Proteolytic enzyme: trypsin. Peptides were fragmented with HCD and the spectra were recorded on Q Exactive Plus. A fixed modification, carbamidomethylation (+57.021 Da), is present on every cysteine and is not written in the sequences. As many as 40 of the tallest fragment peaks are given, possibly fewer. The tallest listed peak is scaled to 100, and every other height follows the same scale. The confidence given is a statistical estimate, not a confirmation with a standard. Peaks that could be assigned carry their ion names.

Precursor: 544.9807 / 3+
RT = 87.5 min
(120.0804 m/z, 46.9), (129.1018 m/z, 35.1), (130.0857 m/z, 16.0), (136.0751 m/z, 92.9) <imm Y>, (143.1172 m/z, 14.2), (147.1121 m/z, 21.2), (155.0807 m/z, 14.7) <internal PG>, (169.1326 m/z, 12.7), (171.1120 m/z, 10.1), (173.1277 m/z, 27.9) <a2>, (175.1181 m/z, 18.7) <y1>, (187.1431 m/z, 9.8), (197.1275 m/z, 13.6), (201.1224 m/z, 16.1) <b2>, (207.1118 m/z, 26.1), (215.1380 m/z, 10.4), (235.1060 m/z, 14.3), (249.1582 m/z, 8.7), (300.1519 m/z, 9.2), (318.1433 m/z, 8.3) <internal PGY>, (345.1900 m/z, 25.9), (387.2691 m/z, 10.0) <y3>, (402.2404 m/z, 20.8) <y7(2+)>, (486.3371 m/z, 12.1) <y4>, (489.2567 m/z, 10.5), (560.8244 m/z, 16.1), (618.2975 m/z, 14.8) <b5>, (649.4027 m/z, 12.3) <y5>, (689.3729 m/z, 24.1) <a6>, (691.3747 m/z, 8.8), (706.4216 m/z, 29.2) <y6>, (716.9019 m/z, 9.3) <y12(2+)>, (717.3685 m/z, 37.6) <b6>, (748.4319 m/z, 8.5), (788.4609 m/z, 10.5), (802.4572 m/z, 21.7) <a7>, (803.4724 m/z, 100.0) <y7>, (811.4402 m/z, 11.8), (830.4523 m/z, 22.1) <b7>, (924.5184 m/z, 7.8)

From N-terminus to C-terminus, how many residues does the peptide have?
14 residues in total.

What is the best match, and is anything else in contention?
TVTRCVLPGYVLVR (confidence 0.99)

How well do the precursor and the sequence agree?
The error is +1.3 ppm, given a calculated m/z of 544.9800.